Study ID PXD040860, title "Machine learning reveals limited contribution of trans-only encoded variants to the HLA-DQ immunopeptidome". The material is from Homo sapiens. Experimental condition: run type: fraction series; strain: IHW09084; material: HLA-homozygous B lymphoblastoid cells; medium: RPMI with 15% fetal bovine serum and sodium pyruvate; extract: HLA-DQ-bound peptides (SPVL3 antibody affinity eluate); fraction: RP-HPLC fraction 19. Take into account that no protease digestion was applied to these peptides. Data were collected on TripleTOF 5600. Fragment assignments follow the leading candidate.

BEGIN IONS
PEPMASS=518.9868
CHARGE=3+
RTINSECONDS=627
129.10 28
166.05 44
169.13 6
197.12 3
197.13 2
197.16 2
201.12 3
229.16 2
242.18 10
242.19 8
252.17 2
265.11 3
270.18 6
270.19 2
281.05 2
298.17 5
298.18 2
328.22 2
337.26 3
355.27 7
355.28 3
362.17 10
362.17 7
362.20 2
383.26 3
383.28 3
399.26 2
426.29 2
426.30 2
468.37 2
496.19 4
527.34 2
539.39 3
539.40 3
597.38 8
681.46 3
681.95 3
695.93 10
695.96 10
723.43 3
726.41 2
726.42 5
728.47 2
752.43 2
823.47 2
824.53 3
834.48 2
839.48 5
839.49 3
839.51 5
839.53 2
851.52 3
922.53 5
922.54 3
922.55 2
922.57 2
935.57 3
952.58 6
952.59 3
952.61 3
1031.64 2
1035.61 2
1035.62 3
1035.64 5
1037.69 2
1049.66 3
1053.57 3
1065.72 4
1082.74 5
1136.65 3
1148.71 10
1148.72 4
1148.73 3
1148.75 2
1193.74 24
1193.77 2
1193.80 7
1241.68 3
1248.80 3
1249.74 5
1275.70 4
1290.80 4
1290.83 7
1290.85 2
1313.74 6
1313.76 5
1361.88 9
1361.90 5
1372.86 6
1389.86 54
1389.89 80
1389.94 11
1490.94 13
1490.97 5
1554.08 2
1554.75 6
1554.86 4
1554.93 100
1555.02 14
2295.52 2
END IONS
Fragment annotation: 166.05 is y1, 362.17 is y3, 1313.76 is y12, 242.19 is b2, 355.27 is b3, 539.40 is b5, 1065.72 is b10, 1193.77 is b11, 1290.83 is b12, 1389.89 is b13, 201.12 is y2-CH4SO, 337.26 is b3-H2O, 169.13 is b3-H2O^2, 1372.86 is b13-NH3, 1361.90 is a13
Likeliest peptide: LKLLAKKAQAQPVM[+15.9949]
Est. probability: 98%
Other contenders: none
Modified residues: oxidation on M14; Mass error: +3.8 ppm; Matched intensity: 26%; Bonds covered: 7 of 13; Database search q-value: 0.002; Organism: Homo sapiens; Measured neutral mass: 1553.939 Da